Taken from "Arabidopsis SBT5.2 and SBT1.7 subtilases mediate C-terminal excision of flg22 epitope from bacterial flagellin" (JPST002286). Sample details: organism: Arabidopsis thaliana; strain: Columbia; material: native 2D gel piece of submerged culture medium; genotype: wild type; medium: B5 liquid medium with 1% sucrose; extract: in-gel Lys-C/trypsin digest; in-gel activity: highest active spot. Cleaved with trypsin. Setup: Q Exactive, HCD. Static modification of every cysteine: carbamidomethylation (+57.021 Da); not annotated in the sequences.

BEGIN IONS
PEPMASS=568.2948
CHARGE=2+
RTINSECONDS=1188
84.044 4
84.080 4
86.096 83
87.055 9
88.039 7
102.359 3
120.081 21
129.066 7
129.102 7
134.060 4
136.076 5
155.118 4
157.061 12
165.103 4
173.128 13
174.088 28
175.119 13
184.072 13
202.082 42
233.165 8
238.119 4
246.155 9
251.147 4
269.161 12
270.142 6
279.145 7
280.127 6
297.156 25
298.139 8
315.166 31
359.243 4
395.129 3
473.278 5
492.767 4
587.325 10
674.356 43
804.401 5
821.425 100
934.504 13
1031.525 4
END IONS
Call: NSIFSNNLAR, firm, 99%
PTMs: none
Calculated mass: 1134.5782 Da
Matched intensity: 78%
Bonds covered: 8 of 9
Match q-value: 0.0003
Annotated peaks:
* 86.096 = Imm-L/I
* 87.055 = a1
* 120.081 = Imm-F
* 174.088 = a2
* 175.119 = y1
* 184.072 = b2-H2O
* 202.082 = b2
* 246.155 = y2
* 297.156 = b3-H2O
* 298.139 = b3-NH3
* 315.166 = b3
* 359.243 = y3
* 473.278 = y4
* 587.325 = y5
* 674.356 = y6
* 804.401 = y7-NH3
* 821.425 = y7
* 934.504 = y8